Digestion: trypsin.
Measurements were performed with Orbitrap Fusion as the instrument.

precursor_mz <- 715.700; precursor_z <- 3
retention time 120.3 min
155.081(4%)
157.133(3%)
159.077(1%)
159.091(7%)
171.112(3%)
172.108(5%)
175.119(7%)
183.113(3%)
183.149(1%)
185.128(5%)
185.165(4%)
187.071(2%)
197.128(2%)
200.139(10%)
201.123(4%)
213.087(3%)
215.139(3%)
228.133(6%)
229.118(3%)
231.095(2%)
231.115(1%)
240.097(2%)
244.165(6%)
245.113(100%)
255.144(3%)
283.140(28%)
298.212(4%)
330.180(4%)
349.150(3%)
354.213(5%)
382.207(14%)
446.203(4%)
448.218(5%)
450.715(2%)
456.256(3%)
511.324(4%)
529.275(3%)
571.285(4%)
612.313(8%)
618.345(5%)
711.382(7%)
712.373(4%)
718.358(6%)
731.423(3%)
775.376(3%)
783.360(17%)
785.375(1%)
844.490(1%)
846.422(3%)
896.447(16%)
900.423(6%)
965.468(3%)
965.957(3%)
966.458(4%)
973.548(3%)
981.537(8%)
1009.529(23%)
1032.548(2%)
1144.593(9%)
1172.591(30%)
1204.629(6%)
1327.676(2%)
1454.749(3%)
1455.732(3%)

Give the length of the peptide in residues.
The peptide is 19 residues long.

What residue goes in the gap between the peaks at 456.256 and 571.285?
A residue mass of 115.027, that of aspartate (D), matches the observed gap of 115.029.

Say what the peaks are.
245.113 (y2), 187.071 (b2), 456.256 (b4), 571.285 (b5), 783.360 (b7), 896.447 (b8), 1009.529 (b9), 1172.591 (b10), 159.077 (a2), 981.537 (a9), 1144.593 (a10), 155.081 (internal-PG), 157.133 (internal-AI-CO), 183.113 (internal-TV-H2O), 185.128 (internal-AI), 197.128 (internal-VP), 200.139 (internal-QV-CO), 201.123 (internal-TV), 213.087 (internal-DP), 228.133 (internal-QV), 229.118 (internal-DL), 283.140 (internal-PGQ), 382.207 (internal-PGQV), 446.203 (internal-YPGQ), 529.275 (internal-PGQVF)

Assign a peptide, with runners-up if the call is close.
DAIRDPDLIYPGQVFTVPE
Assignment confidence: secure, 99%

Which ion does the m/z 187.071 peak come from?
The peak at m/z 187.071 is b2: the first 2 residues (DA), charge 1+.